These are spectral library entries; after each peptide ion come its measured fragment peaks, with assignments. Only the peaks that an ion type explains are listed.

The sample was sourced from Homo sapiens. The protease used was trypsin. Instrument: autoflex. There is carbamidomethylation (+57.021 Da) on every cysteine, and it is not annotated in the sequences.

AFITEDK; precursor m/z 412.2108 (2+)
262.1383 47 y2
391.1821 98 y3
492.2276 999 y4
587.2974 154 y5-H2O
605.3096 401 y5
752.3907 201 y6
Match confidence: fairly confident, 95%